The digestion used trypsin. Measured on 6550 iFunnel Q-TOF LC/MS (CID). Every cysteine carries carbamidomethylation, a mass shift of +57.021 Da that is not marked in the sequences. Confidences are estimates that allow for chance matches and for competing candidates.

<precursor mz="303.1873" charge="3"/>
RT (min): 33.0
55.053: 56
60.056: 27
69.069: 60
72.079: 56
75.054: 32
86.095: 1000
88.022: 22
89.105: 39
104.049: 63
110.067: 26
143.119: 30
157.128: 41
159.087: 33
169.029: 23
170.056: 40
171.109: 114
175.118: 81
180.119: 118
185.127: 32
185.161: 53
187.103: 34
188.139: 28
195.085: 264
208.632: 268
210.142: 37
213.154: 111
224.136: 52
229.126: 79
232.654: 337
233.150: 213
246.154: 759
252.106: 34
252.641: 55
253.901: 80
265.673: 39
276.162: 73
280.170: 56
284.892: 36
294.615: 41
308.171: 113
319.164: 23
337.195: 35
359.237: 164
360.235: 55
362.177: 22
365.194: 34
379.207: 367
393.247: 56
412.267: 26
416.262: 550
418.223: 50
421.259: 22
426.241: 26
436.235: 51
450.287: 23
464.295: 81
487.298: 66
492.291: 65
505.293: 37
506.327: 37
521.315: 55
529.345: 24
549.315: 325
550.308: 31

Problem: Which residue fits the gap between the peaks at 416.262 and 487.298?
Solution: A residue mass of 71.037, that of alanine (A), matches the observed gap of 71.036.

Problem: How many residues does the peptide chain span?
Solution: Number of residues: 9.

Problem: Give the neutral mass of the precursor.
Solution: 906.540 Da [(m/z − 1.00728) × 3].

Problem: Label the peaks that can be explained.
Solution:
| m/z | ion |
|---|---|
| 175.118 | y1 +R |
| 246.154 | y2 +A |
| 359.237 | y3 +I |
| 416.262 | y4 +G |
| 208.632 | y4^2 |
| 487.298 | y5 +A |
| 421.259 | b4 |
| 492.291 | b5 +A |
| 549.315 | b6 +G |
| 229.126 | y2-NH3 |
| 464.295 | a5 |
| 521.315 | a6 |
| 185.127 | int. IA |
| 195.085 | int. HG |
| 308.171 | int. IHG |
| 379.207 | int. IHGA |
| 86.095 | Imm-L/I |

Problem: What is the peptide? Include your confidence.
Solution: LIHGAGIAR
Probability: 95%

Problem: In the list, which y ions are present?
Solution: y1, y2, y3, y4 and y5.

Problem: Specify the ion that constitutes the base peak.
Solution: That peak, m/z 86.095, is Imm-L/I: the immonium ion of leucine or isoleucine.